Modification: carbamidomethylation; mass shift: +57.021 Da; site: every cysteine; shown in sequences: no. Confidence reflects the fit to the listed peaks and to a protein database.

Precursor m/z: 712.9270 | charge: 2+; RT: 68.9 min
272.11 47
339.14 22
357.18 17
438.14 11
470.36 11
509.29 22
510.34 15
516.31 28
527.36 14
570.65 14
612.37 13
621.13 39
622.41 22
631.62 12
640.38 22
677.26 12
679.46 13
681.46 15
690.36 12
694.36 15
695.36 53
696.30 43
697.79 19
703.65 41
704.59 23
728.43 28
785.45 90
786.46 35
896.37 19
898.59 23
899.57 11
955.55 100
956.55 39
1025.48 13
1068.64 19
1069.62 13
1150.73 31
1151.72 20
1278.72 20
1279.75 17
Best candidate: ALTALGLGPDKIQK [99%]
Error: -0.3 ppm
Explained intensity: 69%
Cleavages seen: 10 of 13
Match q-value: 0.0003
Protein's organism: Thermaerobacillus caldiproteolyticus
Order taken from the database: A1-L2, P9-D10, K11-I12
What each peak is: 516.31 = y4, 728.43 = y6, 785.45 = y7, 898.59 = y8, 955.55 = y9, 1068.64 = y10, 570.65 = y11²⁺, 621.13 = y12²⁺, 357.18 = b4, 470.36 = b5, 527.36 = b6, 640.38 = b7, 1150.73 = b12, 1278.72 = b13, 339.14 = b4-H2O, 509.29 = b6-H2O, 622.41 = b7-H2O, 679.46 = b8-H2O, 703.65 = precursor-H2O²⁺, 786.46 = y7 13C, 899.57 = y8 13C, 956.55 = y9 13C, 1069.62 = y10 13C, 1151.72 = b12 13C, 1279.75 = b13 13C

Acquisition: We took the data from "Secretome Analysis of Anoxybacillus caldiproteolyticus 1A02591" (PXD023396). Taxon: Thermaerobacillus caldiproteolyticus. Conditions of this sample: strain: 1A02591; material: culture supernatant (secretome); medium: casein medium (0.3% casein, 0.2% yeast extract, artificial seawater, pH 7.5); time: 12 h growth at 55°C; extract: TCA/acetone precipitated proteins, trypsin digest; genome: JAEILW000000000. Protein digestion was performed with trypsin. Fragmentation: CID; instrument: LTQ Orbitrap Elite. The fragment scans are low resolution (about ±0.5 m/z).